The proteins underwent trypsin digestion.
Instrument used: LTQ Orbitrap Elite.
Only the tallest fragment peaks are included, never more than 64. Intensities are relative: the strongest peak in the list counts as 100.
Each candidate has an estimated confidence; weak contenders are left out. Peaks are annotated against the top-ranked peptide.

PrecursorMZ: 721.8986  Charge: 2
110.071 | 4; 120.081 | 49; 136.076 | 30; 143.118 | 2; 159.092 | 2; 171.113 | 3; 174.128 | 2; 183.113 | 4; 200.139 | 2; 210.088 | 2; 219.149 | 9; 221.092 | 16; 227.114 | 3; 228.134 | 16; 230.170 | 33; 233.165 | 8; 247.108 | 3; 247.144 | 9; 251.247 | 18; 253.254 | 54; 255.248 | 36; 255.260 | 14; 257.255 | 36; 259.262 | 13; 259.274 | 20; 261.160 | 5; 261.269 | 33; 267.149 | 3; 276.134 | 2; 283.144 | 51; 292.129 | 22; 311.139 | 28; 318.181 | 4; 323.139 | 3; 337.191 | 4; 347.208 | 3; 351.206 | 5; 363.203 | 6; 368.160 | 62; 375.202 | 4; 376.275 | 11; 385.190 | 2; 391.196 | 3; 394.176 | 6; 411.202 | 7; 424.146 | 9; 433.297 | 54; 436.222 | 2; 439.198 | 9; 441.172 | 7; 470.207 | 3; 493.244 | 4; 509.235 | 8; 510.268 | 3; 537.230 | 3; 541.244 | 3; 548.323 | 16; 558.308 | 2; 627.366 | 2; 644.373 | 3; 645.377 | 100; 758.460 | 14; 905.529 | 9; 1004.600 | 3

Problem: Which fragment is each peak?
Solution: y1 +K(tmt) = 376.275; y2 +G = 433.297; y3 +D = 548.323; y4 +P = 645.377; y5 +L = 758.460; y6 +F = 905.529; y7 +V = 1004.600; b2 +FY = 311.139; b3 +G = 368.160; b4 +A = 439.198; y4-H2O = 627.366; a2 = 283.144; a4 = 411.202; int(AV-CO) = 143.118; int(AV) = 171.113; int(VF-CO) = 219.149; int(YG) = 221.092; int(GAV) = 228.134; int(FL-CO) = 233.165; int(VF) = 247.144; int(FL) = 261.160; int(YGA) = 292.129; int(AVF) = 318.181; int(GAVF) = 375.202; int(YGAV) = 391.196; Imm-F = 120.081; Imm-Y = 136.076; cleaved tag = 230.170

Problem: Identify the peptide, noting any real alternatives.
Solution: FYGAVFLPDGK(tmt)
Estimated probability: 0.99
Next best: none in contention